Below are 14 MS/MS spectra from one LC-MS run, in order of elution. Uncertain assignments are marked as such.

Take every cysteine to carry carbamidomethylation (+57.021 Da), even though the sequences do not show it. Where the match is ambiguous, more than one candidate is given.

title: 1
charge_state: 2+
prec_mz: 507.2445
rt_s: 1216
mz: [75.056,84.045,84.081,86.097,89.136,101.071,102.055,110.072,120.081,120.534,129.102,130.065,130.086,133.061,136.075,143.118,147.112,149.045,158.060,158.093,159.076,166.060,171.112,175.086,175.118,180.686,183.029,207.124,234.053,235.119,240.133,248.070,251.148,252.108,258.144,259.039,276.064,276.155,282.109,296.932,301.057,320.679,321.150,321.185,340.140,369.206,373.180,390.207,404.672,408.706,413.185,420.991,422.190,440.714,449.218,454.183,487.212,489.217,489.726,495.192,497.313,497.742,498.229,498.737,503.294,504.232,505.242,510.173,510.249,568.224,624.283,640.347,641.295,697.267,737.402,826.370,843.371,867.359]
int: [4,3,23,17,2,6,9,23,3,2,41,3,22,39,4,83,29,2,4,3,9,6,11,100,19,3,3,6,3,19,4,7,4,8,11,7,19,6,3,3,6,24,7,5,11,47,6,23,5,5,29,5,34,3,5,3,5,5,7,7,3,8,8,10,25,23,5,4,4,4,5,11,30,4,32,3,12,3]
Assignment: GIW[+15.9949]HNNEK
Conf.: good, 90%
Close rivals: n/a
Identified fragments: 143.118 = a2; 129.102 = y1-H2O; 422.190 = y6^2; 641.295 = y5; 147.112 = y1; 413.185 = y6-H2O^2; 504.232 = y4; 110.072 = imm(H); 84.081 = imm(K-NH3); 130.086 = y1-NH3; 86.097 = imm(L/I); 843.371 = y6; 258.144 = y2-H2O; 171.112 = b2; 498.737 = precursor-NH3^2; 102.055 = imm(E); 498.229 = precursor-H2O^2; 321.150 = y5^2; 495.192 = int. HNNE; 276.155 = y2; 373.180 = b3; 624.283 = b5; 487.212 = y4-NH3; 510.249 = b4; 568.224 = int. W[+15.9949]HNN; 454.183 = int. W[+15.9949]HN; 84.045 = imm(E-H2O); 867.359 = b7

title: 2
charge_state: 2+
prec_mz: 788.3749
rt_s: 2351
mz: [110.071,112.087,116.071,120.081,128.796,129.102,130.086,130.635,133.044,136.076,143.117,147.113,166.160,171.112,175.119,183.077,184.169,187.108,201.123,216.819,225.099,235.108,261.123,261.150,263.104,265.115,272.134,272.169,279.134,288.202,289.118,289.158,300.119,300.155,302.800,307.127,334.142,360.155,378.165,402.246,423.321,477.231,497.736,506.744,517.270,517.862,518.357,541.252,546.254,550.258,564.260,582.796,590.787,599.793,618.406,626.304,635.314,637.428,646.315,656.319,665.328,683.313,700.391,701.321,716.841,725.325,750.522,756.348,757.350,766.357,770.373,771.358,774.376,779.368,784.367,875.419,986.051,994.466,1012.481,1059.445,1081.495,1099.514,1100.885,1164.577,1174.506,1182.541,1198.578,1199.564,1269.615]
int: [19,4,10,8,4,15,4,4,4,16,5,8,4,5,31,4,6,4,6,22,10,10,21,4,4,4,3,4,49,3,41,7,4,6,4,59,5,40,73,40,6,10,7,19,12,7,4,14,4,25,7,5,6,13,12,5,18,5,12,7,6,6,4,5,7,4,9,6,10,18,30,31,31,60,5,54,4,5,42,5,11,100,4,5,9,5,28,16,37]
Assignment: [+42.0106]-TYAVSHTQEDLNR
Conf.: good, 85%
Close rivals: n/a
Identified fragments: 1099.514 = y9; 378.165 = b3; 779.368 = precursor-H2O^2; 307.127 = b2; 875.419 = y7; 279.134 = a2; 1012.481 = y8; 289.118 = b2-H2O; 402.246 = y3; 360.155 = b3-H2O; 1269.615 = y11; 175.119 = y1; 774.376 = y6; 1198.578 = y10; 550.258 = y9^2; 110.071 = imm(H); 506.744 = y8^2; 635.314 = y11^2; 136.076 = imm(Y); 541.252 = y9-H2O^2; 599.793 = y10^2; 517.270 = y4; 646.315 = y5; 1081.495 = y9-H2O; 757.350 = y6-NH3; 225.099 = int. SH; 477.231 = b4; 235.108 = int. YA; 116.071 = a1; 1174.506 = b10; 497.736 = y8-H2O^2; 716.841 = y12^2; 564.260 = b5; 289.158 = y2; 590.787 = y10-H2O^2; 683.313 = b6-H2O; 626.304 = y11-H2O^2; 171.112 = int. AV; 994.466 = y8-H2O; 701.321 = b6; 143.117 = int. AV-CO; 784.367 = b7-H2O; 546.254 = b5-H2O; 187.108 = int. VS; 112.087 = imm(R-NH3); 272.134 = y2-NH3

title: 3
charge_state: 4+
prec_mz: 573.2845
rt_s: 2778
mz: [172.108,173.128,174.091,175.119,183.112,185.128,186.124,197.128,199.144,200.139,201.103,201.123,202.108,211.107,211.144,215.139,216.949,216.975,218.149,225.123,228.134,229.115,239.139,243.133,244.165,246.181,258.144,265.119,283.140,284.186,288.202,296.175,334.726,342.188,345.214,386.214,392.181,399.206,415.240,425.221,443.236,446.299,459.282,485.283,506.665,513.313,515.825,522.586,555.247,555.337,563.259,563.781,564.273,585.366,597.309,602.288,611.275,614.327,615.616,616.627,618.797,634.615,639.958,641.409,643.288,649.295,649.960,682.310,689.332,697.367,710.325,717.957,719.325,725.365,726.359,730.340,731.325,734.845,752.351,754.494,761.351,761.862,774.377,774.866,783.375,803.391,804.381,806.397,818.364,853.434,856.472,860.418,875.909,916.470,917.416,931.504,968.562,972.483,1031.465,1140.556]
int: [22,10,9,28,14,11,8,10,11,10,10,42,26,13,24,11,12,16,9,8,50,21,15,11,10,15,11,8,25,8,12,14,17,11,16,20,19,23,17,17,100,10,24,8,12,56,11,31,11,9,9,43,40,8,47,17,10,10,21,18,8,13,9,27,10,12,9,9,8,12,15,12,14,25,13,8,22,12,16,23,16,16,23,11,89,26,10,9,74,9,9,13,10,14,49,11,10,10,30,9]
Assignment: no reliable match

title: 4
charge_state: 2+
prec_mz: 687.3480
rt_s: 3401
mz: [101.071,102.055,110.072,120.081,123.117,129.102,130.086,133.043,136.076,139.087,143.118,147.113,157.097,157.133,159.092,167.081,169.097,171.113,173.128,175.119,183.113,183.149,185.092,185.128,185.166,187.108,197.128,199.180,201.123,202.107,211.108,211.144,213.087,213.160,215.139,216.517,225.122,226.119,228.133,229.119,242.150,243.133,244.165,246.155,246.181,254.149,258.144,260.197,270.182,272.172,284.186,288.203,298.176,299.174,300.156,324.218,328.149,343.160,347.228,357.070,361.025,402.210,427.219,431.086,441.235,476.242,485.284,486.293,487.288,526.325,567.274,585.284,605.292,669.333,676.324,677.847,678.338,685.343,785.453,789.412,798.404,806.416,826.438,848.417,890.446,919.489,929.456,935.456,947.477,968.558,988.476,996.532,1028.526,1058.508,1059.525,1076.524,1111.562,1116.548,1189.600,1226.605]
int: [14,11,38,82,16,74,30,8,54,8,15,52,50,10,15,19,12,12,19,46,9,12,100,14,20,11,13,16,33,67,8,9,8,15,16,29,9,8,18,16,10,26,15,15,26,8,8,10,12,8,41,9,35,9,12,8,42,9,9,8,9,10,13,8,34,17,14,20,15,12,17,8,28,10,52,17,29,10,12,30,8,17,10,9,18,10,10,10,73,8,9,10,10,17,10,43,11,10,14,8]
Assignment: [+42.0106]-AALEGTLAETEAR
Conf.: good, 85%
Close rivals: n/a
Identified fragments: 185.092 = b2; 947.477 = y9; 676.324 = y6; 157.097 = a2; 175.119 = y1; 1076.524 = y10; 298.176 = b3; 789.412 = y7; 678.338 = precursor-H2O^2; 605.292 = y5; 167.081 = b2-H2O; 890.446 = y8; 1058.508 = y10-H2O; 476.242 = y4; 567.274 = b6-H2O; 246.155 = y2; 1189.600 = y11; 427.219 = b4; 270.182 = a3; 300.156 = int. LEG; 102.055 = imm(E); 929.456 = y9-H2O; 585.284 = b6

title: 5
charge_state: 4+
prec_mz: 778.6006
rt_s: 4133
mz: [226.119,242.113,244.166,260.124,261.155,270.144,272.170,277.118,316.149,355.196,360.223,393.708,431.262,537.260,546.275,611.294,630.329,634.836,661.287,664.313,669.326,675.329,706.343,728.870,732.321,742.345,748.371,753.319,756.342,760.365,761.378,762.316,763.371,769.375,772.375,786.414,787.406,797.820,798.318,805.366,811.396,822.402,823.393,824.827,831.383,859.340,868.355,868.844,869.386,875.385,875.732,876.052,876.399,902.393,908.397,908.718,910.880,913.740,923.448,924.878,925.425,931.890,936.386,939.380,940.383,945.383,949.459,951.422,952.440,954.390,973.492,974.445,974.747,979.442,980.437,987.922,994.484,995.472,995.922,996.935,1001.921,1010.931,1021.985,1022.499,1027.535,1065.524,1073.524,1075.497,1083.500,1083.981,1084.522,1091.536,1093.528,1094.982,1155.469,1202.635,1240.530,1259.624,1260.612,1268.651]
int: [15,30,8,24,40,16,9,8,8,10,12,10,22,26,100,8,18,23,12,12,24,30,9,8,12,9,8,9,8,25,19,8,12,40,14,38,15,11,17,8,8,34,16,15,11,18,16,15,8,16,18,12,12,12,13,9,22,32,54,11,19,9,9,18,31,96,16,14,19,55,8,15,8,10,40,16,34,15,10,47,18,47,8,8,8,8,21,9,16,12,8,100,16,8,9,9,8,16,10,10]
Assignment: unidentified

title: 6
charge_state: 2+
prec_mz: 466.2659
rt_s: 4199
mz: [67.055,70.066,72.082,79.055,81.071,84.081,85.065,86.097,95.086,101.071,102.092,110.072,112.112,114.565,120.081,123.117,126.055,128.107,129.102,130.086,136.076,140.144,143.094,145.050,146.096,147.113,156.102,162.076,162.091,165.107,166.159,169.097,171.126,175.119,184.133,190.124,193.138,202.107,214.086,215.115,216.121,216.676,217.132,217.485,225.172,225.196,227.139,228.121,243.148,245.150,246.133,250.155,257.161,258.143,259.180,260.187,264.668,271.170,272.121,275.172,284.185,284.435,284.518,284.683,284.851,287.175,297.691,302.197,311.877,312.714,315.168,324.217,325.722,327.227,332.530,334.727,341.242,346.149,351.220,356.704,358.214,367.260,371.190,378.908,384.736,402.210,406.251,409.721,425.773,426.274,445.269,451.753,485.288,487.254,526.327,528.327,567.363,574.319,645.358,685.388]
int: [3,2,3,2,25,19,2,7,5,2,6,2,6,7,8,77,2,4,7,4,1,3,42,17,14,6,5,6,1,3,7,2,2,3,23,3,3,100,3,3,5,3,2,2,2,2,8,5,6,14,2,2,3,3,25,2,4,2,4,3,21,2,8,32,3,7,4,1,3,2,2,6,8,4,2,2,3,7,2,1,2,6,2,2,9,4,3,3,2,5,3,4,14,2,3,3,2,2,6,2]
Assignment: [+26.0157]-LFAEAVQK
Conf.: tentative, 40%
Close rivals: n/a
Identified fragments: 259.180 = a2; 84.081 = imm(K-NH3); 120.081 = imm(F); 129.102 = y1-H2O; 86.097 = imm(L/I); 287.175 = b2; 112.112 = a1; 147.113 = y1; 645.358 = y6; 130.086 = y1-NH3; 258.143 = y2-NH3; 275.172 = y2; 72.082 = imm(V); 257.161 = y2-H2O; 358.214 = b3; 574.319 = y5; 487.254 = b4; 101.071 = imm(Q)

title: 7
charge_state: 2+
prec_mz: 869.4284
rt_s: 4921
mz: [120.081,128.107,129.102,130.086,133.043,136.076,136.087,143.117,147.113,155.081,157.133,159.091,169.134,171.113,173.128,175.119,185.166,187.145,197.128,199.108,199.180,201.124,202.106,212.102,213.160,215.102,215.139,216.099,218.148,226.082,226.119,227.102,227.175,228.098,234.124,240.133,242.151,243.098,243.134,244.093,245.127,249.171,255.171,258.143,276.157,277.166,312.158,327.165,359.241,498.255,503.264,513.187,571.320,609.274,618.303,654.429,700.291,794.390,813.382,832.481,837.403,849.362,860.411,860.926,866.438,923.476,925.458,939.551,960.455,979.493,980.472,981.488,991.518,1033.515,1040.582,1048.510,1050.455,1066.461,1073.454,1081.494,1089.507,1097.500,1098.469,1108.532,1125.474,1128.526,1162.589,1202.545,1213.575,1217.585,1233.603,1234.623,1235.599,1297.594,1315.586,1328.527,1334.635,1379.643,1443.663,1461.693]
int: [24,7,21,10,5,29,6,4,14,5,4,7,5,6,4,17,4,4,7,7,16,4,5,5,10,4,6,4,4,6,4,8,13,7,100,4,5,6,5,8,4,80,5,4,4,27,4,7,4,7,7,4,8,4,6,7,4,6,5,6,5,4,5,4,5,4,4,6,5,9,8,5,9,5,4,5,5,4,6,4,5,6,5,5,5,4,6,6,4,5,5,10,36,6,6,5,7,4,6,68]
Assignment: [+26.0157]-IHPEPGTWEEFLEK
Conf.: good, 85%
Close rivals: n/a
Identified fragments: 249.171 = a2; 1461.693 = y12; 1235.599 = y10; 277.166 = b2; 120.081 = imm(F); 129.102 = y1-H2O; 147.113 = y1; 130.086 = y1-NH3; 980.472 = y7; 159.091 = imm(W); 503.264 = b4; 618.303 = y10^2; 1202.545 = b10; 794.390 = y6; 1443.663 = y12-H2O; 860.411 = precursor-H2O^2; 1217.585 = y10-H2O; 276.157 = y2; 258.143 = y2-H2O; 700.291 = int. PGTWEE; 860.926 = precursor-NH3^2

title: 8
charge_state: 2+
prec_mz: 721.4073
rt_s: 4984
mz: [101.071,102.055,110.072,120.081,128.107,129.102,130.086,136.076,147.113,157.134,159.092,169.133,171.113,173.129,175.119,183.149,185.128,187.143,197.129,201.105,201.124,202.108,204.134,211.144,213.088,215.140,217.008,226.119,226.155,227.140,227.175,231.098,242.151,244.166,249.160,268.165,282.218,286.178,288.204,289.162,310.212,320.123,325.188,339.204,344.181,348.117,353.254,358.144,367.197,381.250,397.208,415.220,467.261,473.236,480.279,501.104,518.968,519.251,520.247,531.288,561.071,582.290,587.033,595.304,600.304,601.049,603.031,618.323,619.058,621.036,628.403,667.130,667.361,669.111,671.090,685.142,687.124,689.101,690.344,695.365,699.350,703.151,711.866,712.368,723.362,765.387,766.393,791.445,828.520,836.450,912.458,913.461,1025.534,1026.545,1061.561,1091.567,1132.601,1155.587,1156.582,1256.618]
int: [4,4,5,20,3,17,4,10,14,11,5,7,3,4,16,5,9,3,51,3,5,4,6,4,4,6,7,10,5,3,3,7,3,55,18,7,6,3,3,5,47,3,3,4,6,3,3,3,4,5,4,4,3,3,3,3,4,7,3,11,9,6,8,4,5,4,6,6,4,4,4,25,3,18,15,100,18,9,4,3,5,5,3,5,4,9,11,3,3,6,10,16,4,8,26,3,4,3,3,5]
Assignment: [+26.0157]-LGLAPQIQDLYGK
Conf.: good, 85%
Close rivals: n/a
Identified fragments: 197.129 = b2; 310.212 = b3; 1061.561 = y9; 129.102 = y1-H2O; 147.113 = y1; 531.288 = y9^2; 136.076 = imm(Y); 169.133 = a2; 582.290 = int. PQIQD; 282.218 = a3; 836.450 = y7; 204.134 = y2; 381.250 = b4; 595.304 = y5; 130.086 = y1-NH3; 723.362 = y6; 1132.601 = y10; 339.204 = int. PQI; 367.197 = y3; 101.071 = imm(Q); 242.151 = int. GLA; 467.261 = int. PQIQ; 480.279 = y4; 353.254 = a4

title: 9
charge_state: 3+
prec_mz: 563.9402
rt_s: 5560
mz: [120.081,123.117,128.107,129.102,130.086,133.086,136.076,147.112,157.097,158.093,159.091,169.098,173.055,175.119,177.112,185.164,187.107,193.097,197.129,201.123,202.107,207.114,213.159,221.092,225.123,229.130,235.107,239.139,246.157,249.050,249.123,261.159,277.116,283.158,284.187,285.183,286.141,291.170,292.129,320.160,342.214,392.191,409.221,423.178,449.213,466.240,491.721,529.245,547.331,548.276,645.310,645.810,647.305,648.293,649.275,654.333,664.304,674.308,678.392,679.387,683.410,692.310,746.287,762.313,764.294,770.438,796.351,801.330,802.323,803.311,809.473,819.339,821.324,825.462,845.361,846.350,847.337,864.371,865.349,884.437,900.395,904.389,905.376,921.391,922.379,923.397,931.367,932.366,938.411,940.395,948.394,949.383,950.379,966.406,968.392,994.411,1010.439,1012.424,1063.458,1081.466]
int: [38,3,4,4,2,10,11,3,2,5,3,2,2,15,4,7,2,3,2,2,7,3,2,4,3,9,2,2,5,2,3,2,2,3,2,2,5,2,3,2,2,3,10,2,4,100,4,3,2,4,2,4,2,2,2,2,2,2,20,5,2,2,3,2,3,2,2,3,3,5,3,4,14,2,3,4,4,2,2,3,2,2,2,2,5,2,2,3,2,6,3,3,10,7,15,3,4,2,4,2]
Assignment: DGLLPEDTFIVGYAR with an aluminium ion in place of three protons (+23.958 Da); the site is not settled
Conf.: good, 90%
Close rivals: n/a
Identified fragments: 466.240 = y4; 120.081 = imm(F); 678.392 = y6; 175.119 = y1; 136.076 = imm(Y); 409.221 = y3; 229.130 = y2-NH3; 185.164 = int. IV-CO; 246.157 = y2; 286.141 = b3; 158.093 = y1-NH3; 847.337 = b8-H2O; 129.102 = int. VG-CO; 221.092 = int. GY; 548.276 = y5-NH3; 449.213 = y4-NH3; 193.097 = int. GY-CO; 994.411 = b9-H2O; 249.123 = int. TF; 292.129 = int. GYA; 283.158 = y5^2; 392.191 = y3-NH3; 746.287 = b7-H2O; 207.114 = int. YA-CO; 764.294 = b7; 649.275 = b6; 320.160 = int. VGY; 157.097 = int. VG; 261.159 = int. FI; 213.159 = int. IV; 865.349 = b8; 825.462 = y7; 235.107 = int. YA; 1012.424 = b9; 173.055 = b2

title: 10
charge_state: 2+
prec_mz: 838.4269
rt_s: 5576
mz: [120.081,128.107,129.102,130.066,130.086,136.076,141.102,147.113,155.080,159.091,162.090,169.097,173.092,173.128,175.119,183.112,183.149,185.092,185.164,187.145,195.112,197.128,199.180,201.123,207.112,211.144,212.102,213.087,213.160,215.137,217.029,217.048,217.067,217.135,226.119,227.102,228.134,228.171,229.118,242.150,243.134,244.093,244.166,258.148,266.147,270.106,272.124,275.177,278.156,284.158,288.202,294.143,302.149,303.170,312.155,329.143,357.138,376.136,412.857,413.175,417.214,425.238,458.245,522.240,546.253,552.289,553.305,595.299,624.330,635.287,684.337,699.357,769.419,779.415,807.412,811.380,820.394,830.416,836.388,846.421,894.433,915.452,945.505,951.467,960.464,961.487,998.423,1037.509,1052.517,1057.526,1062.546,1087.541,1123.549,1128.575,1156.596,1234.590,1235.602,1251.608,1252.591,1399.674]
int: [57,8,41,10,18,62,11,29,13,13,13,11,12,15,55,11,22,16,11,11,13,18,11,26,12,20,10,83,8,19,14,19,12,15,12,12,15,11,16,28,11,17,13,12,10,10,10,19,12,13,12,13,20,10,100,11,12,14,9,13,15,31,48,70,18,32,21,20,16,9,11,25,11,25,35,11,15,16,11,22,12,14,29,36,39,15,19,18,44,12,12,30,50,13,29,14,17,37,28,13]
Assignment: [+26.0157]-ADVIQATGDAICIFR
Conf.: good, 85%
Close rivals: n/a
Identified fragments: 312.155 = b3; 213.087 = b2; 120.081 = imm(F); 175.119 = y1; 1123.549 = y10; 1052.517 = y9; 1251.608 = y11; 951.467 = y8; 425.238 = b4; 779.415 = y6; 553.305 = b5; 595.299 = y4; 244.093 = int. GDA; 1235.602 = y11-NH3 isotope; 185.092 = a2; 624.330 = b6; 1234.590 = y11-NH3; 284.158 = a3; 294.143 = b3-H2O; 894.433 = y7

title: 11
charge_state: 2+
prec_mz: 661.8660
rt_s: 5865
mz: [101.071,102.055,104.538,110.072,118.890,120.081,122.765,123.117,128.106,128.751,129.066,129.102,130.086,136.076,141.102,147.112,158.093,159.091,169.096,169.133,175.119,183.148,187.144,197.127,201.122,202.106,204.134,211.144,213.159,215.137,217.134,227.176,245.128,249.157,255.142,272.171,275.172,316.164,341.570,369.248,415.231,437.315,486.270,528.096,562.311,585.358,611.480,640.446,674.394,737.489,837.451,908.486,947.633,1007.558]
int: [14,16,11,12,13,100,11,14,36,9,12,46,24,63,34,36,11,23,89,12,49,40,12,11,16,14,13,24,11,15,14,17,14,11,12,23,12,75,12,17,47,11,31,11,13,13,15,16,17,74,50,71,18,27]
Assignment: [+26.0157]-AAFVAYALAFPR
Conf.: good, 90%
Close rivals: n/a
Identified fragments: 120.081 = imm(F); 169.096 = b2; 316.164 = b3; 908.486 = y8; 136.076 = imm(Y); 837.451 = y7; 175.119 = y1; 415.231 = b4; 141.102 = a2; 486.270 = b5; 1007.558 = y9; 272.171 = y2; 674.394 = y6; 217.134 = int. FP-CO; 245.128 = int. FP; 255.142 = y2-NH3; 158.093 = y1-NH3

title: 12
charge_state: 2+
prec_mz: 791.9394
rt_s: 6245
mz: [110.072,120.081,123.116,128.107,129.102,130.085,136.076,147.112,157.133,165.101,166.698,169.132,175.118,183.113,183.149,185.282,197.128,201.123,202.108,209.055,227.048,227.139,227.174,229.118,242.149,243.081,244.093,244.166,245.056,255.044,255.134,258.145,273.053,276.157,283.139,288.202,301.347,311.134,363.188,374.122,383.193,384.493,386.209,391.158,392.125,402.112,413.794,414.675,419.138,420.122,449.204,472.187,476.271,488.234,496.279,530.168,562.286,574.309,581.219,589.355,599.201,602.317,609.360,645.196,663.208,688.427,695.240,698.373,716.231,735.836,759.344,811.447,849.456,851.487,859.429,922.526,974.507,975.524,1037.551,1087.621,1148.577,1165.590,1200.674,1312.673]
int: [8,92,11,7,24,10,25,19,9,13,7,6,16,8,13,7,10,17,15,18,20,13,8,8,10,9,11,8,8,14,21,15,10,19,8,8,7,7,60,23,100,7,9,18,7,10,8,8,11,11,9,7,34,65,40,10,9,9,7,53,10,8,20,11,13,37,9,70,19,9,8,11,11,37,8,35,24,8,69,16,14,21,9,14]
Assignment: [+26.0157]-LDQLIYIPLPDEK
Conf.: good, 90%
Close rivals: n/a
Identified fragments: 383.193 = b3; 698.373 = y6; 488.234 = y4; 496.279 = b4; 136.076 = imm(Y); 974.507 = y8; 129.102 = y1-H2O; 255.134 = b2; 609.360 = b5; 147.112 = y1; 276.157 = y2; 1087.621 = y9; 258.145 = y2-H2O; 227.139 = a2; 811.447 = y7; 130.085 = y1-NH3; 1200.674 = y10

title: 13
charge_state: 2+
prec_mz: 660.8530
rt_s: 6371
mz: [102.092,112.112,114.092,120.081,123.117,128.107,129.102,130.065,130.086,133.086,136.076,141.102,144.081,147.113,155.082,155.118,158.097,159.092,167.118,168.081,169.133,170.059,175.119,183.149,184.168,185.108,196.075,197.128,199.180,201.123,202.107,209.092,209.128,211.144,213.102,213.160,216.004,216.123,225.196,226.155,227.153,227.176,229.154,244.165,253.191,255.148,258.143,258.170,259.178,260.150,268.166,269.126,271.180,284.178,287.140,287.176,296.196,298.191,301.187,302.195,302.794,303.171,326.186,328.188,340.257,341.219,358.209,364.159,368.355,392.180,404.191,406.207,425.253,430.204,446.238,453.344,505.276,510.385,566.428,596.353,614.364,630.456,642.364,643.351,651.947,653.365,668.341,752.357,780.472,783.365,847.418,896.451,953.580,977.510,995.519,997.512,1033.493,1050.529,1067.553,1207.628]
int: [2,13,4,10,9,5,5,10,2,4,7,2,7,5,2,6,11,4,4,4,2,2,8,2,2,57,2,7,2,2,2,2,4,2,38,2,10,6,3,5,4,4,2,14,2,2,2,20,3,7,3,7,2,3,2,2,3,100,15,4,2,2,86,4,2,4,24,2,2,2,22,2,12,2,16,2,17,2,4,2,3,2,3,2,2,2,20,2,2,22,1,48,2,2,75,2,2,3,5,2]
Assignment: [+26.0157]-IWVLDYFGGPK
Conf.: fair, 70%
Close rivals: n/a
Identified fragments: 298.191 = a2; 326.186 = b2; 995.519 = y9; 896.451 = y8; 358.209 = y4; 783.365 = y7; 668.341 = y6; 505.276 = y5; 301.187 = y3; 244.165 = y2; 112.112 = a1; 425.253 = b3; 120.081 = imm(F); 136.076 = imm(Y); 129.102 = y1-H2O; 147.113 = y1; 226.155 = y2-H2O; 159.092 = imm(W); 328.188 = int. VLD; 130.086 = y1-NH3; 392.180 = int. LDY; 977.510 = y9-H2O; 213.160 = int. VL; 653.365 = b5; 155.082 = int. GP

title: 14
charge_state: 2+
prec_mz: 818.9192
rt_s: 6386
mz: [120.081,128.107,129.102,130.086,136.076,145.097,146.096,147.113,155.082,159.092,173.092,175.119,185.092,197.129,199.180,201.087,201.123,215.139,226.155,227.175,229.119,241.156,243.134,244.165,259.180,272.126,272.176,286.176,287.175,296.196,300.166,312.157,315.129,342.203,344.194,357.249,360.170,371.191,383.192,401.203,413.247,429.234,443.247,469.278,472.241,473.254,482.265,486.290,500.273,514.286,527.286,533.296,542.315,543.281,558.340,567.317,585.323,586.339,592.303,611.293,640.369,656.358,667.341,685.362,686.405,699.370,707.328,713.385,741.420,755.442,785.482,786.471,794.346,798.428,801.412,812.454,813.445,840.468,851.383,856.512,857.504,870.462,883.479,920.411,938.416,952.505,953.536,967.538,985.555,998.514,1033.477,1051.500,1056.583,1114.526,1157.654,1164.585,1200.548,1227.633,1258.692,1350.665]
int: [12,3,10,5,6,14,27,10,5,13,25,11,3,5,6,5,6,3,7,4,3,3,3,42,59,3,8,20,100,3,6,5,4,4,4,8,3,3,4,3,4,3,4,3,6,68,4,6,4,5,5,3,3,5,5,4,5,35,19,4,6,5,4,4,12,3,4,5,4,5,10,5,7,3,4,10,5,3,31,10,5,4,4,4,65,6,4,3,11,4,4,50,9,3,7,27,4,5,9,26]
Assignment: [+26.0157]-IFWLLSGSDSQTTR
Conf.: good, 90%
Close rivals: n/a
Identified fragments: 287.175 = b2; 473.254 = b3; 938.416 = y9; 259.180 = a2; 1051.500 = y10; 586.339 = b4; 851.383 = y8; 1164.585 = y11; 1350.665 = y12; 592.303 = y5; 159.092 = imm(W); 120.081 = imm(F); 175.119 = y1; 201.123 = int. LS; 199.180 = int. LL-CO; 558.340 = a4; 227.175 = int. LL; 707.328 = y6; 920.411 = y9-H2O

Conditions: Species: Mus musculus. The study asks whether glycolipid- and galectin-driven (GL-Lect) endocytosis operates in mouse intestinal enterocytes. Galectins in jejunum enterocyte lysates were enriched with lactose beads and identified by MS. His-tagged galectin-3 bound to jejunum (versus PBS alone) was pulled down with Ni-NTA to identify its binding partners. The sample: strain: C57BL/6; material: jejunum enterocytes. The digesting enzyme was trypsin. Which fragmentation method? HCD.